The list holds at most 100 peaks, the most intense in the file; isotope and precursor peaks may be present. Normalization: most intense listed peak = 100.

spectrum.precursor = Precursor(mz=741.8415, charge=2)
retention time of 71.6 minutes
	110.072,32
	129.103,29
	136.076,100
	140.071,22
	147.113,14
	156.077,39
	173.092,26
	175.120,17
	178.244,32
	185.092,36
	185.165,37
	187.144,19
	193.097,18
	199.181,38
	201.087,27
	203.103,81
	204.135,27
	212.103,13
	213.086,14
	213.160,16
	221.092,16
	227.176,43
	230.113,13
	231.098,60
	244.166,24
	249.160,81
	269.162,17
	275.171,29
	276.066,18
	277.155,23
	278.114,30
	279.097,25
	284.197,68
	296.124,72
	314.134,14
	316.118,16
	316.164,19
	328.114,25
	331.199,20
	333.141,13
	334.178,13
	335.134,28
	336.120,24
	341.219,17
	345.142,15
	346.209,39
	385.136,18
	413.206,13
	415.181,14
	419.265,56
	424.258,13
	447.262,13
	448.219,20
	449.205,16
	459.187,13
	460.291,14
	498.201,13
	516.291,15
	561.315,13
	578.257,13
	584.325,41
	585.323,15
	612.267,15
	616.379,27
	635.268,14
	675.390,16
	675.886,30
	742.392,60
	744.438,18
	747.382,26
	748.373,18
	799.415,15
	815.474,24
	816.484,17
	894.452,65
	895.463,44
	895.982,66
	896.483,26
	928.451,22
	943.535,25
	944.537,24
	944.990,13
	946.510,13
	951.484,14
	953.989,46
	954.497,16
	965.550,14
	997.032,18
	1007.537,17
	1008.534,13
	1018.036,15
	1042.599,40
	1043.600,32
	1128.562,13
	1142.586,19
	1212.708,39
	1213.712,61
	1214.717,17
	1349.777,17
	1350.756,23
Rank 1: AEDC(cam)IFC(cam)QIAAGK
Reliability: very likely, 90%
Modified residues: carbamidomethylation on C4 and carbamidomethylation on C7
Elemental formula: C62H99N17O21S2
Precursor error: +2.8 ppm
Cleavages seen: 9 of 12
Order not fixed by the main ion series: A1-E2, C7-I9
Peak labels: 894.452 y8; 895.463 y8 iso1; 346.209 y4; 129.103 y1-18; 275.171 y3; 201.087 b2; 204.135 y2; 747.382 y7; 173.092 a2; 1007.537 y9; 316.118 b3; 147.113 y1; 1008.534 y9 iso1
Apparently also in the isolation window: TETTPDDIHGIVQAQGVLTAR (3+, m/z 741.39): 175.120 y1; 231.098 b2; 460.291 y4; 616.379 y6; 744.438 y7; 815.474 y8; 943.535 y9; 1042.599 y10; 1212.708 y12; 1349.777 y13

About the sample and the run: The sample is from Moorella thermoacetica ATCC 39073. Proteolysis: trypsin. MS/MS on Orbitrap Fusion Lumos, fragmentation by HCD.